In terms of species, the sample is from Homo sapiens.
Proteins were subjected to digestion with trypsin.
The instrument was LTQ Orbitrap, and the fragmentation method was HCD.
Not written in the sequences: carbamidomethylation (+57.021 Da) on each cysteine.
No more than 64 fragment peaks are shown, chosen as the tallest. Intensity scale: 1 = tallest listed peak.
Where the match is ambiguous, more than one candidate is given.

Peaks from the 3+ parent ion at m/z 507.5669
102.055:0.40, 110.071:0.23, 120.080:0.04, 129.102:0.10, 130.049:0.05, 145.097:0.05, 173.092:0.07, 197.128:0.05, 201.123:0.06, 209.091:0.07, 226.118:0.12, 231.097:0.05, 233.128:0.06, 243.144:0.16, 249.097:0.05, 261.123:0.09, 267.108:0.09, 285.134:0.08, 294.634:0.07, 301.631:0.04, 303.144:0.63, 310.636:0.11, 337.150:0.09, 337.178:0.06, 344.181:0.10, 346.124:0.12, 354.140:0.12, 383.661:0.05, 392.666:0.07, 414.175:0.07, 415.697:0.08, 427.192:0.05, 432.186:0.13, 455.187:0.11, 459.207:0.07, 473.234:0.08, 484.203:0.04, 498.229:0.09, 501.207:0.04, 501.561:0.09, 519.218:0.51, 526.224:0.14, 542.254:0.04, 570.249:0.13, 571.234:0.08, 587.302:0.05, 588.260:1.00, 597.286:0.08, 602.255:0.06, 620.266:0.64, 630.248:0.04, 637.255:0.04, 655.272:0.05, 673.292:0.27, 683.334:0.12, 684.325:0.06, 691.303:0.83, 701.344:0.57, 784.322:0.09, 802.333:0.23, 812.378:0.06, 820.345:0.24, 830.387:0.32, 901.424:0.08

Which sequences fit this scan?
NKTEDLEATSEHF
Est. probability: 0.99

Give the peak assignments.
y2 303.144 | y3 432.186 | y4 519.218 | y5 620.266 | y5^2+ 310.636 | y6 691.303 | y7 820.345 | b2 243.144 | b4 473.234 | b5 588.260 | b5^2+ 294.634 | b6 701.344 | b7 830.387 | b7^2+ 415.697 | b8 901.424 | y2-H2O 285.134 | y3-H2O 414.175 | y4-H2O 501.207 | y5-H2O 602.255 | y5-H2O^2+ 301.631 | y6-H2O 673.292 | y6-H2O^2+ 337.150 | y7-H2O 802.333 | b2-NH3 226.118 | b5-H2O 570.249 | b5-NH3 571.234 | b6-H2O 683.334 | b7-H2O 812.378 | precursor-H2O^3+ 501.561 | int. AT-CO 145.097 | int. AT 173.092 | int. TE 231.097 | int. EH-H2O 249.097 | int. EH 267.108 | int. TED 346.124 | int. SEH 354.140 | int. TSEH 455.187 | int. TEDL 459.207 | imm E 102.055 | imm H 110.071 | imm F 120.080

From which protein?
Vesicle-associated membrane protein 8 (VAMP8, Q9BV40), residues 46 to 58.

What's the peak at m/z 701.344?
m/z 701.344 corresponds to b6, i.e. the first 6 residues (NKTEDL), charge 1+.